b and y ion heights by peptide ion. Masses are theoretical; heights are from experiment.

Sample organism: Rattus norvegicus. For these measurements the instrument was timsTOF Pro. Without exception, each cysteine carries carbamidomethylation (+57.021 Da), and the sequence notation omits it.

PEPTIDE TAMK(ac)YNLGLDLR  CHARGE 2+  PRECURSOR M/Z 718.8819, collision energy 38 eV
288.203   33.0 [y(2)]
403.230   28.0 [y(3)]
474.238   34.0 [b(4)]
516.314   40.5 [y(4)]
573.336   82.0 [y(5)]
637.301   35.0 [b(5)]
686.420   6.5 [y(6)]
800.462   100.0 [y(7)]
864.428   27.5 [b(7)]
921.450   20.5 [b(8)]
963.526   38.5 [y(8)]
1133.631   17.5 [y(9)]
1264.672   4.5 [y(10)]
1335.709   28.0 [y(11)]

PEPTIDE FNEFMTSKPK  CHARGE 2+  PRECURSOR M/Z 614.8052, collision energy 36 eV
244.166   89.0 [y(2)]
262.119   100.0 [b(2)]
372.261   76.8 [y(3)]
391.161   68.3 [b(3)]
538.230   43.9 [b(4)]
560.340   46.3 [y(5)]
691.381   11.0 [y(6)]
838.449   80.5 [y(7)]
857.350   30.5 [b(7)]
967.492   79.2 [y(8)]
1081.535   12.2 [y(9)]

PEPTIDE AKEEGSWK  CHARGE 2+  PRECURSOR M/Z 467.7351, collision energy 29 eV
200.139   5.6 [b(2)]
329.182   10.6 [b(3)]
333.192   8.2 [y(2)]
420.224   3.8 [y(3)]
458.225   5.0 [b(4)]
477.246   27.0 [y(4)]
515.246   3.5 [b(5)]
602.278   10.5 [b(6)]
606.288   27.5 [y(5)]
735.331   100.0 [y(6)]
788.357   7.2 [b(7)]
863.426   10.6 [y(7)]

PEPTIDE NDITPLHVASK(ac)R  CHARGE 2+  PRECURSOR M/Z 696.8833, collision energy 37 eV
230.077   68.2 [b(2)]
343.161   56.3 [b(3)]
345.224   40.7 [y(2)]
444.209   16.3 [b(4)]
503.294   100.0 [y(4)]
602.362   28.1 [y(5)]
654.346   37.8 [b(6)]
739.421   41.5 [y(6)]
791.405   54.1 [b(7)]
852.505   57.8 [y(7)]
890.473   24.4 [b(8)]
949.558   62.9 [y(8)]
961.510   51.9 [b(9)]
1050.605   65.2 [y(9)]
1163.690   45.2 [y(10)]

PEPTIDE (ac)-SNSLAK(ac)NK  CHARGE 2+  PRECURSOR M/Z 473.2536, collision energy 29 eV
244.093   100.0 [b(2)]
261.156   68.8 [y(2)]
431.261   52.8 [y(3)]
444.209   29.2 [b(4)]
502.298   52.8 [y(4)]
615.382   53.5 [y(5)]
702.414   27.1 [y(6)]

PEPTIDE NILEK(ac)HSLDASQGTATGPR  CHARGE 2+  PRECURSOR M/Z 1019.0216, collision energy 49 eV
228.134   86.0 [b(2)]
341.218   53.5 [b(3)]
430.241   51.2 [y(4)]
470.261   100.0 [b(4)]
501.278   61.6 [y(5)]
602.326   51.2 [y(6)]
640.366   74.4 [b(5)]
659.347   75.6 [y(7)]
777.425   70.9 [b(6)]
787.406   75.6 [y(8)]
864.457   38.4 [b(7)]
874.438   86.0 [y(9)]
945.475   82.6 [y(10)]
977.541   10.5 [b(8)]
1060.502   98.8 [y(11)]
1092.568   73.2 [b(9)]
1173.586   66.3 [y(12)]
1250.638   58.2 [b(11)]
1260.618   69.8 [y(13)]
1397.677   38.4 [y(14)]
1567.782   25.6 [y(15)]
1696.825   62.8 [y(16)]

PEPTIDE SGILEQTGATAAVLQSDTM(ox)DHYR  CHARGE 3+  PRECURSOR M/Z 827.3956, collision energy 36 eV
371.229   76.8 [b(4)]
500.271   43.4 [b(5)]
590.268   86.9 [y(4)]
628.330   100.0 [b(6)]
729.378   36.4 [b(7)]
786.399   59.6 [b(8)]
876.404   56.5 [y(16)++]
926.928   43.4 [y(17)++]
990.958   74.8 [y(18)++]
1055.479   59.6 [y(19)++]
1112.021   22.2 [y(20)++]

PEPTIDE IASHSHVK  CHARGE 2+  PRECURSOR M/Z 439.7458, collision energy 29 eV
383.240   24.9 [y(3)]
470.272   39.5 [y(4)]
496.251   33.2 [b(5)]
607.331   15.2 [y(5)]
633.310   24.9 [b(6)]
694.363   100.0 [y(6)]
732.379   19.7 [b(7)]
765.400   32.9 [y(7)]

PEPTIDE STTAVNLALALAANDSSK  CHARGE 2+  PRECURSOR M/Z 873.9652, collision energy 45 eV
361.172   58.8 [b(4)]
550.247   8.4 [y(5)]
621.284   38.6 [y(6)]
687.367   28.6 [b(7)]
692.321   20.2 [y(7)]
758.404   28.6 [b(8)]
805.405   95.8 [y(8)]
871.488   50.4 [b(9)]
876.442   37.0 [y(9)]
989.526   63.0 [y(10)]
1060.563   100.0 [y(11)]
1126.647   49.6 [b(12)]
1173.647   17.7 [y(12)]
1287.690   7.6 [y(13)]

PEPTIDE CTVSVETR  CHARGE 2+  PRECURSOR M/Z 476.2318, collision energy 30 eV
262.086   17.1 [b(2)]
276.167   27.6 [y(2)]
361.154   20.4 [b(3)]
405.209   24.9 [y(3)]
448.186   19.2 [b(4)]
504.278   27.3 [y(4)]
591.310   72.9 [y(5)]
690.378   100.0 [y(6)]
791.426   16.8 [y(7)]